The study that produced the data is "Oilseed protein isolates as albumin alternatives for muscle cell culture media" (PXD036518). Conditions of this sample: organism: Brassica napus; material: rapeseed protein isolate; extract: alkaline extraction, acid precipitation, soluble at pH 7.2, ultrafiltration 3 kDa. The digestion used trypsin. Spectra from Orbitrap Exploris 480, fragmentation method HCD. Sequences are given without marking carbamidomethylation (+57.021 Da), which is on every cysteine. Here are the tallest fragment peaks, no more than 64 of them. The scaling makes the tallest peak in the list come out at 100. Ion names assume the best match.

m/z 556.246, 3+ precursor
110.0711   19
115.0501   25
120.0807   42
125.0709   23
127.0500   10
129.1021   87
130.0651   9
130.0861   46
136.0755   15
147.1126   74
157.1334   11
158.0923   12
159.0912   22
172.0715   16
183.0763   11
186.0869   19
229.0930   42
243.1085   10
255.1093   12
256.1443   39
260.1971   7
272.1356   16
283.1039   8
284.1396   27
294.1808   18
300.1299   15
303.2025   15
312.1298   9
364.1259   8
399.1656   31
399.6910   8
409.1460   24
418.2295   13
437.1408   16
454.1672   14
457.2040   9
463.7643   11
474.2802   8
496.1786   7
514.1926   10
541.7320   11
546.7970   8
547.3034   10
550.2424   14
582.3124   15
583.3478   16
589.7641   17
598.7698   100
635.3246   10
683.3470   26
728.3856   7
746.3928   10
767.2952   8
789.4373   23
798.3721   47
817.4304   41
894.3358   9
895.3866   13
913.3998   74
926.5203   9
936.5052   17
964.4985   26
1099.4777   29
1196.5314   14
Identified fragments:
147.1126: y1 +K
303.2025: y3 +GV
418.2295: y4 +D
683.3470: y7 +GAH
798.3721: y8 +D
399.6910: y8²⁺
913.3998: y9 +D
457.2040: y9²⁺
1099.4777: y10 +W
550.2424: y10²⁺
1196.5314: y11 +P
598.7698: y11²⁺
115.0501: b2 +GG
229.0930: b3 +N
300.1299: b4 +A
129.1021: y1-H2O
130.0861: y1-NH3
895.3866: y9-H2O
541.7320: y10-NH3²⁺
589.7641: y11-H2O²⁺
283.1039: b4-NH3
454.1672: b6-NH3
272.1356: a4
158.0923: internal NA-CO
172.0715: internal GN
186.0869: internal NA
243.1085: internal GNA
256.1443: internal PW-CO
284.1396: internal PW
399.1656: internal PWD
514.1926: internal PWDD
110.0711: immonium H
159.0912: immonium W
Suggested sequence: GGNAGNPWDDGAHDGVK, probability 0.99
Chemical formula: C69H99N23O26; Bonds covered: 11 of 16